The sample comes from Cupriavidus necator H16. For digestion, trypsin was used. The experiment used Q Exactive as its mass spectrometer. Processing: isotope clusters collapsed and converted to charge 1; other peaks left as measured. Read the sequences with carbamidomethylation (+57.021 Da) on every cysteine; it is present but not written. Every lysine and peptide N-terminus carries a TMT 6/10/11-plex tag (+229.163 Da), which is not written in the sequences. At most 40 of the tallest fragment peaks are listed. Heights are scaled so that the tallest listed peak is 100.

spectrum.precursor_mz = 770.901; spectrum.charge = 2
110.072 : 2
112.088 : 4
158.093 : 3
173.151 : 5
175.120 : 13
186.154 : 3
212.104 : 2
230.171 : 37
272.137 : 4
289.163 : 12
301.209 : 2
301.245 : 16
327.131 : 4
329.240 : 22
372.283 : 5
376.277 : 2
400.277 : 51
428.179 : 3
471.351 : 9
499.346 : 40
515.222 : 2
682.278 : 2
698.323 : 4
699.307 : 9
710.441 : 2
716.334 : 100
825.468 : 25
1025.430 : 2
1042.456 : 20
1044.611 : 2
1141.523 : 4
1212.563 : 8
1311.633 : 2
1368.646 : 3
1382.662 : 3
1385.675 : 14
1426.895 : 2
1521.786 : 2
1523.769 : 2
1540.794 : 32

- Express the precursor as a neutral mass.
  In daltons, 1539.787, from (m/z − 1.00728) × 2.

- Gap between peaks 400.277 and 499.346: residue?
  A difference of 99.069 is observed; it matches valine (V), residue mass 99.068.

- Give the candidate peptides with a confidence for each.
  VAVPNDPSNENR (0.99)

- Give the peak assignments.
  y1 at 175.12; y2 at 289.16; y6 at 716.33; y9 at 1042.46; y10 at 1141.52; y11 at 1212.56; b1 at 329.24; b2 at 400.28; b3 at 499.35; b5 at 710.44; b6 at 825.47; y1-17 at 158.09; y2-17 at 272.14; y4-17 at 515.22; y6-18 at 698.32; y6-17 at 699.31; y9-17 at 1025.43; a1 at 301.25; a2 at 372.28; a3 at 471.35; parent at 1540.79; int(PN) at 212.10; int(PND) at 327.13; int(PSNE) at 428.18; Imm-R-17 at 112.09; tag ion at 230.17

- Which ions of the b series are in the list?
  b1, b2, b3, b5 and b6.

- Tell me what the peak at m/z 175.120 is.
  Ion y1 is the peak at m/z 175.120: the last residue (R), charge 1+.